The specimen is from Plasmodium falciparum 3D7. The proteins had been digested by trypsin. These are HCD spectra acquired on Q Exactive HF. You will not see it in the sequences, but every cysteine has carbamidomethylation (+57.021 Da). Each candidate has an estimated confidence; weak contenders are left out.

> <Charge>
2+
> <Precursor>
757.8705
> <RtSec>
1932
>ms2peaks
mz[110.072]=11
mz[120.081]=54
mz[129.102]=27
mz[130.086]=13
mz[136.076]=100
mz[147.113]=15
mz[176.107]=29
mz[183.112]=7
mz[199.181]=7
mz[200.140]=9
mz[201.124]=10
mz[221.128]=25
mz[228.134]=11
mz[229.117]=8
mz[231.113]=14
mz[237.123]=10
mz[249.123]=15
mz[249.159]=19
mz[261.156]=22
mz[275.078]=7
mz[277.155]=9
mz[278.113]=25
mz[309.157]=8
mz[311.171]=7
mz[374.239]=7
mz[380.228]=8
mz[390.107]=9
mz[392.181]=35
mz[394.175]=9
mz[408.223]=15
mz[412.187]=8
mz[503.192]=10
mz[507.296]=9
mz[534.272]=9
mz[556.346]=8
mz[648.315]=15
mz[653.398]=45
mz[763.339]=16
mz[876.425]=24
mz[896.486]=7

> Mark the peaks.
120.081 = Imm-F, 129.102 = y1-H2O, 130.086 = y1-NH3, 136.076 = Imm-Y, 147.113 = y1, 200.140 = internal-NI-CO, 201.124 = internal-LD-CO, 221.128 = a2, 228.134 = internal-NI, 229.117 = internal-LD, 231.113 = b2-H2O, 249.123 = b2, 261.156 = y2, 278.113 = internal-YN, 374.239 = y3, 390.107 = internal-DNC, 394.175 = b3-H2O, 412.187 = b3, 503.192 = internal-LDNC, 534.272 = y4, 648.315 = y5, 763.339 = y6, 876.425 = y7

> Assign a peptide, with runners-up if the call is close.
FTYNILDNCLNK - 0.99

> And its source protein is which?
HECT-type E3 ubiquitin transferase (PF3D7_0826100, Q8IB94), residues 186 to 197.

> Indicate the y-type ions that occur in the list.
y1, y2, y3, y4, y5, y6 and y7.

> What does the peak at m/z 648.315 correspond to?
Peak at m/z 648.315, assigned y5: the last 5 residues (NCLNK), charge 1+.